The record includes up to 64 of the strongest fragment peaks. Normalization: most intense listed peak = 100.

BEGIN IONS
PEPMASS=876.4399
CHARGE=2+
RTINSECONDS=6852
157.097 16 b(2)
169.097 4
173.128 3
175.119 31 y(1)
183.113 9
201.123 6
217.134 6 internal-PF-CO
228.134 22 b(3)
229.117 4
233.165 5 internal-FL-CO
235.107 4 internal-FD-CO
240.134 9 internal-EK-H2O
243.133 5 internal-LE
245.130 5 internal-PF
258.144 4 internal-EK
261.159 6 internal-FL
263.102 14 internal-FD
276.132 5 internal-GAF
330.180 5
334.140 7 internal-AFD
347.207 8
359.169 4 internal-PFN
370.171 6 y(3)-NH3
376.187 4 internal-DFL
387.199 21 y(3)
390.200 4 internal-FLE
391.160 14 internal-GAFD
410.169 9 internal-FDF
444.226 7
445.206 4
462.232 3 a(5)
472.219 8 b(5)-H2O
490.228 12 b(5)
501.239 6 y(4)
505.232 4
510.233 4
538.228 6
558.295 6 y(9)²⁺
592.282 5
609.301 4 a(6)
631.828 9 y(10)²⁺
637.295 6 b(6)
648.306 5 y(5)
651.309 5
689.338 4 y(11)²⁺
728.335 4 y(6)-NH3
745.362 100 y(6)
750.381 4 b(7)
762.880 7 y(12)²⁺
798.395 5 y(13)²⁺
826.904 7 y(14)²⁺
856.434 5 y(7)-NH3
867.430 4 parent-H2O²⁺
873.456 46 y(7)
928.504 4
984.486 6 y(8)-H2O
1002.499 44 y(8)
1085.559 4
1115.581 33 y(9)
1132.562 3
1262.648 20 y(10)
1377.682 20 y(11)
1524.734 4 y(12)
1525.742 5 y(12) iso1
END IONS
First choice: VGAFDFLEKPFNPDR (confidence 0.99)
Mods: none | Formula: C82H118N20O23 | Precursor mass error: -1.5 ppm | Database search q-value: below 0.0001 | Neutral mass: 1750.865 Da | Order not shown by the fragments: P13-D14

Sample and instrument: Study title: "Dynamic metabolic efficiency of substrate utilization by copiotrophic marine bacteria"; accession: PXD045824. The study's record names Alteromonas macleodii and Ruegeria pomeroyi DSS-3. Recorded for this sample: strain: DSS-3; material: cells; medium: acetate. Proteins were cut into peptides with trypsin. Acquired on Orbitrap Fusion.